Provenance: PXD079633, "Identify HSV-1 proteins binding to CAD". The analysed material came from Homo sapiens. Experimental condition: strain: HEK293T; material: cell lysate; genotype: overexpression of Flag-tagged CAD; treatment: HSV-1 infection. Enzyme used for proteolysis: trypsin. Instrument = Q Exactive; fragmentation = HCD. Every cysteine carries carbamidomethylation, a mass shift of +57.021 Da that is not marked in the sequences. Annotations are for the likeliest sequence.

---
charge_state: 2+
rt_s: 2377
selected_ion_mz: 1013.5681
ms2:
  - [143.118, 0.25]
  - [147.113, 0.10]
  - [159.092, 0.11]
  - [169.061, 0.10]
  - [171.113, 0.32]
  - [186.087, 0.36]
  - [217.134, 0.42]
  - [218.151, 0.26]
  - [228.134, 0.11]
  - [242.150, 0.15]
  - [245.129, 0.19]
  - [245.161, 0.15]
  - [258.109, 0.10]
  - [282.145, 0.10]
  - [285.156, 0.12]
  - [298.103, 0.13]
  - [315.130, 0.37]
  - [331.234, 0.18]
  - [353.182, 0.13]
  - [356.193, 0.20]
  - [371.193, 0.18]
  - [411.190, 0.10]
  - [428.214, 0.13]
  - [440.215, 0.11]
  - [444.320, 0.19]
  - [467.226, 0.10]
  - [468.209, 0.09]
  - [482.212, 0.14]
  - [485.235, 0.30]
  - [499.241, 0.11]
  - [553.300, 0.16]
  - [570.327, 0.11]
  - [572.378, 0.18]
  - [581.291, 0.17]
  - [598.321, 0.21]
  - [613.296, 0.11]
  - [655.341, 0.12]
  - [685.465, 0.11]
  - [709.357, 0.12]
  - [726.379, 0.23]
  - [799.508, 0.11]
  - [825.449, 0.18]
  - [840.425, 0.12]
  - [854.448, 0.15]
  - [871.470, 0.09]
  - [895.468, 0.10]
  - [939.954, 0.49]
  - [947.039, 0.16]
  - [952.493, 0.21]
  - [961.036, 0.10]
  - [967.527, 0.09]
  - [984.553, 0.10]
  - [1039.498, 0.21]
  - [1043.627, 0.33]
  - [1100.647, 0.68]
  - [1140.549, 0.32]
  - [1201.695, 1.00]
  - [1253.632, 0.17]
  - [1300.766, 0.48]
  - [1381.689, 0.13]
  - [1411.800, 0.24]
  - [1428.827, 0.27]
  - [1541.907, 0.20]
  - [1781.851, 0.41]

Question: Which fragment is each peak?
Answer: y(1) = 147.113 | y(2) = 218.151 | y(3) = 331.234 | y(4) = 444.320 | y(5) = 572.378 | y(6) = 685.465 | y(7) = 799.508 | y(9) = 1043.627 | y(10) = 1100.647 | y(11) = 1201.695 | y(12) = 1300.766 | y(13) = 1428.827 | y(14) = 1541.907 | b(2) = 171.113 | b(3) = 228.134 | b(4) = 356.193 | b(5) = 485.235 | b(6) = 598.321 | b(7) = 726.379 | b(8) = 825.449 | y(13)-NH3 = 1411.800 | b(5)-H2O = 467.226 | b(5)-NH3 = 468.209 | b(6)-NH3 = 581.291 | b(7)-NH3 = 709.357 | a(2) = 143.118 | a(6) = 570.327 | internal-GQ = 186.087 | internal-PF-CO = 217.134 | internal-LQ = 242.150 | internal-PF = 245.129 | internal-QE = 258.109 | internal-VGQ = 285.156 | internal-GQE = 315.130 | internal-QEL-H2O = 353.182 | internal-QEL = 371.193 | internal-GQEL = 428.214

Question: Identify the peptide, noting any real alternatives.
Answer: AVGQELQVTGPFNLQLIAK
Probability: 99%

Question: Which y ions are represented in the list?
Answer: y1, y2, y3, y4, y5, y6, y7, y9, y10, y11, y12, y13 and y14.

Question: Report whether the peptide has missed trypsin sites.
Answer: No site was missed.